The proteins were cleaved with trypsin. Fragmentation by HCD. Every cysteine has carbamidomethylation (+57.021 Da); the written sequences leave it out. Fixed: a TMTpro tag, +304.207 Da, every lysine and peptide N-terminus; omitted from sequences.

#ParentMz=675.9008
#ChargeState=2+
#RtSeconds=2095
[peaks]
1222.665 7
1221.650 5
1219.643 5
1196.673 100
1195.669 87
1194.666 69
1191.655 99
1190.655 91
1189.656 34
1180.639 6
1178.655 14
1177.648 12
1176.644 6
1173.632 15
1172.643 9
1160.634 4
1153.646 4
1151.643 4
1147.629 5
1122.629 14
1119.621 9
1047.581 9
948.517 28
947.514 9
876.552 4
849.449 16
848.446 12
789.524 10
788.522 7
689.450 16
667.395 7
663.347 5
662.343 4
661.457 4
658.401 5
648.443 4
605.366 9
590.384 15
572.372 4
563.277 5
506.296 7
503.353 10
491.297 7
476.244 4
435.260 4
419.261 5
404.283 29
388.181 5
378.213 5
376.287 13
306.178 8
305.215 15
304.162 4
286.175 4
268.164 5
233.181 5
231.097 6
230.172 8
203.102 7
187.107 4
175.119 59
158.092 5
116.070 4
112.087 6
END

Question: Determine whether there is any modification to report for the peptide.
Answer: No, none.

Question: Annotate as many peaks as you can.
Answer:
imm(R-NH3)	112.09
y1-NH3	158.09
y1	175.12
internal VSV-H2O	268.16
internal VSV	286.18
y2	304.16
tag ion	305.22
a1	376.29
y3-NH3	388.18
b1	404.28
y4	476.24
b2	503.35
y5	563.28
b3-H2O	572.37
b3	590.38
a4	661.46
y6	662.34
b4	689.45
b5	788.52
y8	848.45
y9	947.51

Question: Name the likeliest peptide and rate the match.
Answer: VVSVVSATER
Match confidence: secure
Also possible: none